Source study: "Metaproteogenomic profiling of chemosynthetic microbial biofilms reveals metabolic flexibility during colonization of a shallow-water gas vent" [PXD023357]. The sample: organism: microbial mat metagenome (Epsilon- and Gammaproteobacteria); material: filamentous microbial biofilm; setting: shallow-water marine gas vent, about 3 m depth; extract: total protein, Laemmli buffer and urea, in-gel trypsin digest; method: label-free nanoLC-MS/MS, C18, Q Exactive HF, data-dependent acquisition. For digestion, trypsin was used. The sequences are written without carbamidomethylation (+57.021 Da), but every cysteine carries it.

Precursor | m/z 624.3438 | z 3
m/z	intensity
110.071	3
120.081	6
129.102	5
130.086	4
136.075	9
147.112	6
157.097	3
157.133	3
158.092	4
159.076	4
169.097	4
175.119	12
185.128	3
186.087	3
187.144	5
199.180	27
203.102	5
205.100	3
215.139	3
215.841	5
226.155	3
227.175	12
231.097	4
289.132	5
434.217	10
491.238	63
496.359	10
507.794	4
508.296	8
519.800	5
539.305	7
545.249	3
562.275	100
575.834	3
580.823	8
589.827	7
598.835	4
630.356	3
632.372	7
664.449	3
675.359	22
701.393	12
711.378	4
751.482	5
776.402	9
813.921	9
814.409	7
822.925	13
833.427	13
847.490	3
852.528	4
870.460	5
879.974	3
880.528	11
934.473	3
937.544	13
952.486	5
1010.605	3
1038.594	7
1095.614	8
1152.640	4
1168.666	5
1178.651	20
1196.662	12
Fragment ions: [(562.28, "y6"), (491.24, "y5"), (199.18, "a2"), (675.36, "y7"), (1178.65, "b12-H2O"), (822.93, "y17++"), (937.54, "b9"), (833.43, "y9"), (227.18, "b2"), (1196.66, "b12"), (175.12, "y1"), (880.53, "b8"), (434.22, "y4"), (496.36, "b4"), (776.40, "y8"), (813.92, "y17-H2O++"), (1095.61, "b11"), (589.83, "b12-H2O++"), (1038.59, "b10"), (814.41, "y17-NH3++"), (539.31, "b11-H2O++"), (187.14, "int TI-CO"), (519.80, "b10++"), (751.48, "b7"), (870.46, "y18-H2O++"), (1168.67, "a12"), (289.13, "y2-NH3"), (169.10, "int PA"), (159.08, "int AS"), (598.84, "b12++"), (158.09, "y1-NH3"), (852.53, "a8"), (215.14, "int TI"), (157.13, "int IA-CO"), (186.09, "int AGG"), (664.45, "b6"), (185.13, "int IA"), (934.47, "y10"), (545.25, "y6-NH3")]
Peptide candidates:
* IILRPASEGTGTIAGGAMR (high)
Monoisotopic mass: 1870.0095 Da
Precursor mass error: +0.1 ppm
Explained intensity: 79%
Bonds covered: 13 of 18
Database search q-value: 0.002
Measured neutral mass: 1870.010 Da
Residues whose order the peaks leave open: L3-R4, P5-A6, G16-M18